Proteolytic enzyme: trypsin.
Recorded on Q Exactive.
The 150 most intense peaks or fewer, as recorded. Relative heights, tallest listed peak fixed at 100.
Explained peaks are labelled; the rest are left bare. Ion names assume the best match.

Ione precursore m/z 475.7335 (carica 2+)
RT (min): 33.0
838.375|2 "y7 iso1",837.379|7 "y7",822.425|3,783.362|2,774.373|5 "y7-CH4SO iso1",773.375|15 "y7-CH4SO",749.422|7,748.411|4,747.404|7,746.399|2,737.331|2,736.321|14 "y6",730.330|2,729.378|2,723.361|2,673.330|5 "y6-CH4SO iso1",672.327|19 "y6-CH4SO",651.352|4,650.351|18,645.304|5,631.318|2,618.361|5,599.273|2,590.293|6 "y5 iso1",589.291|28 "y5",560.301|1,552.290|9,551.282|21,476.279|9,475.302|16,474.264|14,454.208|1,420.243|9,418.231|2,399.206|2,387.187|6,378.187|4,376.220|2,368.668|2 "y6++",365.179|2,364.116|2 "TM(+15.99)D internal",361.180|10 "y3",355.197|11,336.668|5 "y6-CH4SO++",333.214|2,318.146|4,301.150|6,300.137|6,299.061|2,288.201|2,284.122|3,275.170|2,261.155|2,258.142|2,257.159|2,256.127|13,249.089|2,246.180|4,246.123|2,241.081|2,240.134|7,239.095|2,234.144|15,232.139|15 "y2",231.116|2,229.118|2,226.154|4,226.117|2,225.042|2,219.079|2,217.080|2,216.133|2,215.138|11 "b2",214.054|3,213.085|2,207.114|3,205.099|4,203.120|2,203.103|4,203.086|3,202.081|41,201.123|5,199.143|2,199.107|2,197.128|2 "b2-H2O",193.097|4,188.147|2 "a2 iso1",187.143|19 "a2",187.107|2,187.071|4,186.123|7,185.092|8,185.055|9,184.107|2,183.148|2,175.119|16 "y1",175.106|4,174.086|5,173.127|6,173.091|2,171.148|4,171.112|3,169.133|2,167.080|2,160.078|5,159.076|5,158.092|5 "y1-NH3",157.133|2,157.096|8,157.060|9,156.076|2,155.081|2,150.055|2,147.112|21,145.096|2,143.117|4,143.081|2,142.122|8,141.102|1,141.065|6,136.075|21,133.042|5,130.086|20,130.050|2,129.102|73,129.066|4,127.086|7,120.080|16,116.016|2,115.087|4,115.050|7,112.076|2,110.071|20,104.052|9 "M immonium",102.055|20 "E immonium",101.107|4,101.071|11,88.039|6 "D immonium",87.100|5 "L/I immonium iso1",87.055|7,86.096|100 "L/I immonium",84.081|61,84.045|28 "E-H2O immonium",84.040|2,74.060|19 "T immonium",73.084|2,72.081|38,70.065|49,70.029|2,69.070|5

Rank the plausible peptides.
ITM(+15.99)DLEGR - secure
Another precursor seems to contribute: SNVVMSVSK, 2+, precursor 475.75. Ions: y1 147.11, b2 202.08, y2 234.14, b3 301.15, y3 333.21, y4 420.24, y5 551.28, y6 650.35, y7 749.42